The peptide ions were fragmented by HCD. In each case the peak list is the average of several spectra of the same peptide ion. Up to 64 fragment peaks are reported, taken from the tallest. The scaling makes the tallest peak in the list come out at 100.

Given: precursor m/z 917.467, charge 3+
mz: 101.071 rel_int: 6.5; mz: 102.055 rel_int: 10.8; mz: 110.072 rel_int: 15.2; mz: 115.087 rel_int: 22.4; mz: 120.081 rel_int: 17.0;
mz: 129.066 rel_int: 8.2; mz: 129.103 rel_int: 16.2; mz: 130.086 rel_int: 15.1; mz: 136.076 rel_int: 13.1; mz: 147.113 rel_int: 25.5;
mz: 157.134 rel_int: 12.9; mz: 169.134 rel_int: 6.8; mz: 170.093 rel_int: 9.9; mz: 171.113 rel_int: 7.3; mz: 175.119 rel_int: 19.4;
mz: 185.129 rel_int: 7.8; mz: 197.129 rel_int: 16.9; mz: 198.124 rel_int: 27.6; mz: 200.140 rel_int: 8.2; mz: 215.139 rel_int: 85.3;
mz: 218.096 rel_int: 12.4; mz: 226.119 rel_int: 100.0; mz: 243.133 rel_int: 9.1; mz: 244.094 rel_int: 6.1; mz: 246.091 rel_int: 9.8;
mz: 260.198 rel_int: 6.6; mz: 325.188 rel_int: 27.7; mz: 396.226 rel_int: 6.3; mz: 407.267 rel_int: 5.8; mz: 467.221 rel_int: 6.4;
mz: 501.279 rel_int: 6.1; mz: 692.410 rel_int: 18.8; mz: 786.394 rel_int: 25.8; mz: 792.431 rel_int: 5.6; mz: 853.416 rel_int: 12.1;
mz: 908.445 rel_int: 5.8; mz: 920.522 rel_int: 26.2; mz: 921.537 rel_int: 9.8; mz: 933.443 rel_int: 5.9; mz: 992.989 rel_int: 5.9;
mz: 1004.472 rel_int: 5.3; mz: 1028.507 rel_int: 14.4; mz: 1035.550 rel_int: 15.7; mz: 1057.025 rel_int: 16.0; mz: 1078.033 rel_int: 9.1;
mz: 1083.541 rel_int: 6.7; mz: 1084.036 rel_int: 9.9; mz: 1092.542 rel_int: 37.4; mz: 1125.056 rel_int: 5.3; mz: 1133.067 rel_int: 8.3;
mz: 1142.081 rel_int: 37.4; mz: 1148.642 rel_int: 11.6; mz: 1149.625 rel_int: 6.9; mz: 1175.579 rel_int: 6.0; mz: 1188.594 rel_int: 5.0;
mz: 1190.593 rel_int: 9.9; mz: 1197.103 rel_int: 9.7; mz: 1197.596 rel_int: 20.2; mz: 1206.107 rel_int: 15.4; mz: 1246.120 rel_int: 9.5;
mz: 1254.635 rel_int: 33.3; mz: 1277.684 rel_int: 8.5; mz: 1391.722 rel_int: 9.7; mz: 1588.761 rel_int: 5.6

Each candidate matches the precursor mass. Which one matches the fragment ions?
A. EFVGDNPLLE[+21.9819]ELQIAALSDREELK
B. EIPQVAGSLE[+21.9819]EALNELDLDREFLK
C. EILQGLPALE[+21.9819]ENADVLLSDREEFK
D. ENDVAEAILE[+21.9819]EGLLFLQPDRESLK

Option B. Matched b and y ions per candidate: 3 for A, 18 for B, 4 for C and 4 for D.

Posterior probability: 0.99
Peak annotations: 101.071 -> imm Q | 102.055 -> a1 | 120.081 -> imm F | 129.066 -> int. AG | 129.103 -> y1-H2O | 130.086 -> y1-NH3 | 147.113 -> y1 | 157.134 -> int. AL-CO | 171.113 -> int. VA | 185.129 -> int. AL | 198.124 -> int. PQ-CO | 215.139 -> a2 | 226.119 -> int. PQ | 243.133 -> b2 | 244.094 -> int. NE | 260.198 -> y2 | 325.188 -> int. PQV | 396.226 -> int. PQVA | 407.267 -> y3 | 692.410 -> y5 | 920.522 -> y7 | 921.537 -> y7 iso1 | 1028.507 -> y17++ | 1035.550 -> y8 | 1057.025 -> y18++ | 1083.541 -> y19-H2O++ | 1084.036 -> y19-NH3++ | 1092.542 -> y19++ | 1133.067 -> y20-H2O++ | 1142.081 -> y20++ | 1148.642 -> y9 | 1175.579 -> b11 | 1197.103 -> y21-H2O++ | 1197.596 -> y21-NH3++ | 1206.107 -> y21++ | 1246.120 -> b22++ | 1254.635 -> y22++ | 1277.684 -> y10 | 1391.722 -> y11